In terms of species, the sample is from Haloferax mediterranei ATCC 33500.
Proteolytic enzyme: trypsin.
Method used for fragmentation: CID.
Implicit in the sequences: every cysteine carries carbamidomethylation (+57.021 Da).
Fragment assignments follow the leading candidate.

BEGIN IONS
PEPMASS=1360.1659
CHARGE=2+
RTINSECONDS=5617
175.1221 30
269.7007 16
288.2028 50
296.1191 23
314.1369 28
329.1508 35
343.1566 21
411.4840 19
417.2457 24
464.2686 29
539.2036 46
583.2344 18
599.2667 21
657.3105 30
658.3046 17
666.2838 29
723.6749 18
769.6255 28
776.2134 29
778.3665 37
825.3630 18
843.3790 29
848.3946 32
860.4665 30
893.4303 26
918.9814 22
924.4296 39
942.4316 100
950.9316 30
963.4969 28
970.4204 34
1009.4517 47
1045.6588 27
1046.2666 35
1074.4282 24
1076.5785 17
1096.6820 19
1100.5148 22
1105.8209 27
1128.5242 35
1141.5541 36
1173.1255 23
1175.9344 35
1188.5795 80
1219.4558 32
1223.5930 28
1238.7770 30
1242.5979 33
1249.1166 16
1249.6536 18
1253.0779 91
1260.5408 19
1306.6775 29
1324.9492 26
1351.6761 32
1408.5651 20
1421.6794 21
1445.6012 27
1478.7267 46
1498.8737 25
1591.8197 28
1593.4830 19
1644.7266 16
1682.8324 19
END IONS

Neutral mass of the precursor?
With 1.00728 as the proton mass, (m/z − 1.00728) × 2 = 2718.317 Da.

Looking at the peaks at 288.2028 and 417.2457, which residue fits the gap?
Gap of 129.0429 observed, consistent with residue mass 129.0426 for glutamate (E).

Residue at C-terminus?
Arginine, R.

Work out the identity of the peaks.
175.1221: y1; 288.2028: y2; 314.1369: internal PTD; 417.2457: y3; 599.2667: internal PTDGEV; 657.3105: b6; 825.3630: b8-H2O; 843.3790: b8; 924.4296: b9-H2O; 942.4316: b9; 963.4969: y9; 1076.5785: y10; 1128.5242: b10; 1188.5795: y22 2+; 1223.5930: b11-H2O; 1306.6775: y12; 1351.6761: prec-NH3 2+; 1478.7267: y14; 1591.8197: y15

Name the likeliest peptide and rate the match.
{"LTEPTDGEVWLGDTEITGLSSTELR": "99%"}